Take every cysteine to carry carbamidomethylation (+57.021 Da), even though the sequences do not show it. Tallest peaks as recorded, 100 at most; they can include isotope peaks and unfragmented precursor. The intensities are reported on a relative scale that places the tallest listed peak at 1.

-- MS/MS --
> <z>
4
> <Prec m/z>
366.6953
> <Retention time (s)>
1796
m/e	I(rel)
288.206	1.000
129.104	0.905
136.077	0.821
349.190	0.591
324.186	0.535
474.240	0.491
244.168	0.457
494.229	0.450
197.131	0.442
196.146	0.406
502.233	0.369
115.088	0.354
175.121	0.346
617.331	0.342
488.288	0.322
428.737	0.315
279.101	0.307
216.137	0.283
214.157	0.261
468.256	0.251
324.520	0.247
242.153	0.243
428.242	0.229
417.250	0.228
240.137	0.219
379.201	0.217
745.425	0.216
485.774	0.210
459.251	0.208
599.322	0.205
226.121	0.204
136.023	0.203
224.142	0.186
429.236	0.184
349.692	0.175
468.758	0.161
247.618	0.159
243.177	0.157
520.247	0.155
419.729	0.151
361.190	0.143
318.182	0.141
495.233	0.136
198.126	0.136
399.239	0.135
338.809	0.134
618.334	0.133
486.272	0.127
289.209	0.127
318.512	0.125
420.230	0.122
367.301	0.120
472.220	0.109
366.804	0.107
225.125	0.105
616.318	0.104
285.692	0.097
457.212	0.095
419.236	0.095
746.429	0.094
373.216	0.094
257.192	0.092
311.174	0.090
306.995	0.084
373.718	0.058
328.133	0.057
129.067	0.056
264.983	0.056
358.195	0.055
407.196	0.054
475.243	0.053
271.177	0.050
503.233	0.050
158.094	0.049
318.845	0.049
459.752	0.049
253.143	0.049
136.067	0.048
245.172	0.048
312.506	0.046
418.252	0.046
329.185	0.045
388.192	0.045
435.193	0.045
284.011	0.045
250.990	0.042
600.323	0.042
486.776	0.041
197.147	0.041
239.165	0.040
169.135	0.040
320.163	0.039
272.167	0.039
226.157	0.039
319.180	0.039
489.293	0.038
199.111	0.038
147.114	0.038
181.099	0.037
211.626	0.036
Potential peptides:
  SKYDPQKEAELR [0.98]
PTMs: none; Formula: C63H102N18O22; Precursor mass error: +7.1 ppm; Protein: Calponin-2 (CNN2, Q99439); Residues: 24-35; Species: Homo sapiens; Precursor neutral mass: 1462.752 Da
Fragment matches: y(1) at 175.121 | y(2) at 288.206 | y(3) at 417.250 | y(4) at 488.288 | y(5) at 617.331 | y(6) at 745.425 | y(6)²⁺ at 373.216 | y(8)²⁺ at 485.774 | y(8)³⁺ at 324.186 | b(2) at 216.137 | b(3) at 379.201 | b(4) at 494.229 | b(4)²⁺ at 247.618 | y(1)-NH3 at 158.094 | y(2)-NH3 at 271.177 | y(3)-H2O at 399.239 | y(5)-H2O at 599.322 | y(7)-H2O²⁺ at 428.242 | y(7)-NH3²⁺ at 428.737 | b(2)-H2O at 198.126 | b(2)-NH3 at 199.111 | b(3)-H2O at 361.190 | b(3)-H2O²⁺ at 181.099 | internal PQ at 226.121 | internal YD at 279.101 | internal KEA-H2O at 311.174 | internal KEA at 329.185 | internal KYD at 407.196 | Y immonium at 136.077 | y(2) 13C at 289.209 | y(8)³⁺ 13C at 324.520 | y(6)²⁺ 13C at 373.718 | y(3) 13C at 418.252 | y(7)-NH3²⁺ 13C at 429.236 | y(8)²⁺ 13C at 486.272 | y(8)²⁺ 13C2 at 486.776 | y(4) 13C at 489.293 | b(4) 13C at 495.233 | y(5)-H2O 13C at 600.323 | y(5) 13C at 618.334 | y(6) 13C at 746.429

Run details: Taxon: Homo sapiens. Fragmentation used: HCD.